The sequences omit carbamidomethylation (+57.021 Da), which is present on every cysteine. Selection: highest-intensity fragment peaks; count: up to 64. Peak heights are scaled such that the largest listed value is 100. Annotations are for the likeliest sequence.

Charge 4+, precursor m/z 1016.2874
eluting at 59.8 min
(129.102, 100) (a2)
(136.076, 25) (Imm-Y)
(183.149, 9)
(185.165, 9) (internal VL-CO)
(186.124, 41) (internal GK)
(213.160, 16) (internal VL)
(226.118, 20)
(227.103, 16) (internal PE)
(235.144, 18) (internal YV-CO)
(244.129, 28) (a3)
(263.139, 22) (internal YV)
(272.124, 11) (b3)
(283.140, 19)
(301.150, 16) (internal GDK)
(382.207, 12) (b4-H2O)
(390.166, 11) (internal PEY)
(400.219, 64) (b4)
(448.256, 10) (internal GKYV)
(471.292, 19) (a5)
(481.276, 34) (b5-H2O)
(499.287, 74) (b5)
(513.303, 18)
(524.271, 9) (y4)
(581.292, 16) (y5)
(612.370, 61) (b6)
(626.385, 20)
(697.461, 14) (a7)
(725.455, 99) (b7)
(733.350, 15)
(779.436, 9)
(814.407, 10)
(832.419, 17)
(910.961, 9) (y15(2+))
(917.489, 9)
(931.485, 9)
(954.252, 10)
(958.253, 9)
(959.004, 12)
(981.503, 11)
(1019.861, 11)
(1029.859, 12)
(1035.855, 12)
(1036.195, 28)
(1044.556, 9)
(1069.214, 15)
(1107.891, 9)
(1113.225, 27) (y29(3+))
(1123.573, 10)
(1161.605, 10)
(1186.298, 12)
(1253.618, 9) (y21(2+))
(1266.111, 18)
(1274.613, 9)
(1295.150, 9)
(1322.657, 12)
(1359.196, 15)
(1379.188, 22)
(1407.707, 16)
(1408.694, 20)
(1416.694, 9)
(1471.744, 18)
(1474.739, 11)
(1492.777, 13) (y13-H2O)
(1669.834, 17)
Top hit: VGDKVLLPEYGGTKVVLDDKDYFLFRDGDILGKYVD (0.90)
Modified residues: none | Chemical formula: C188H289N43O57 | Precursor error: +4.1 ppm | Share of listed intensity explained: 61% | Source protein: 10 kDa heat shock protein, mitochondrial (HSPE1, P61604) | Position in protein: 67-102 | Organism: Homo sapiens | Measured neutral mass: 4061.120 Da

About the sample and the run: The sample comes from Homo sapiens. How were the ions fragmented? By HCD.